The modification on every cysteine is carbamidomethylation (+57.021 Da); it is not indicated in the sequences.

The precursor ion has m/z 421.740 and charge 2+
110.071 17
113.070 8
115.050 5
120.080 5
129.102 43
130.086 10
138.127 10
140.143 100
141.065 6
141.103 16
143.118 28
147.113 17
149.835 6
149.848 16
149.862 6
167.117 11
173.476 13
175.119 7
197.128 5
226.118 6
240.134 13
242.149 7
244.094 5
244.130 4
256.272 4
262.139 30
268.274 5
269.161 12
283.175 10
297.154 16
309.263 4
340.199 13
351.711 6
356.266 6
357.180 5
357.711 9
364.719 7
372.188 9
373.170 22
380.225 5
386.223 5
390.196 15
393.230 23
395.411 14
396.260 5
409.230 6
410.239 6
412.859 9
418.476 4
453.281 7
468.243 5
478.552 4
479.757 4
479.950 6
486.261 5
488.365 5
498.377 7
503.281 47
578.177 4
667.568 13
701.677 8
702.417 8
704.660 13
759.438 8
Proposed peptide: KNPIQDK - probable
Elemental formula: C36H63N11O12
Intensity explained: 29%
Bonds covered: 4 of 6
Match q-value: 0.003
From protein: Intermembrane lipid transfer protein VPS13C (Vps13c, Q8BX70)
Location: 2352-2358
Species: Mus musculus
Neutral mass: 841.465 Da
Stretches of unproven order: K1-P3
Assigned peaks: y1+ (147.113), y2+ (262.139), y3+ (390.196), y4+ (503.281), b3+ (340.199), b4+ (453.281), y1-H2O+ (129.102), y1-NH3+ (130.086), y2-H2O+ (244.130), y3-H2O+ (372.188), y3-NH3+ (373.170), b2-NH3+ (226.118)

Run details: This one is from Mus musculus. Recorded for this sample: material: liver tissue; health: tumour-adjacent tissue. Proteins were digested with trypsin. Instrument: Orbitrap Fusion (fragmentation by HCD).